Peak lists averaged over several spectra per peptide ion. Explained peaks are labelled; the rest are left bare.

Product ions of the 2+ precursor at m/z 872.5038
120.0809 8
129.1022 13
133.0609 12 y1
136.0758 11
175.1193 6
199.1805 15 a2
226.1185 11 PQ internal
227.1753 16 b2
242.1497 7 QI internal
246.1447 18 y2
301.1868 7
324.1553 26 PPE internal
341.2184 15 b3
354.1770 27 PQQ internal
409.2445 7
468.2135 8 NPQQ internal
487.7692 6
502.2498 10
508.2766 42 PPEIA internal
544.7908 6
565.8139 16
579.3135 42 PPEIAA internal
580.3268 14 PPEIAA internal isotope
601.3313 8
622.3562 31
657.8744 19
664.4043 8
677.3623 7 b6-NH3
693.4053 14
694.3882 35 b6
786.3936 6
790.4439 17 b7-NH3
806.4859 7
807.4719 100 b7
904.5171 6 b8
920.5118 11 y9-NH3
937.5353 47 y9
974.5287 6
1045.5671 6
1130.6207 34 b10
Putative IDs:
1. IINPQQIPPEIAALIN (prob. 0.99)
Mods: none | Monoisotopic mass: 1742.9931 Da | Matched intensity: 72% | Protein: UPF0235 protein YggU (yggU, P52060) | Organism: Escherichia coli | Order not shown by the fragments: P4-Q6, P9-E10, I11-L14

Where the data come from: The biological material was derived from Escherichia coli. Fragmented using HCD.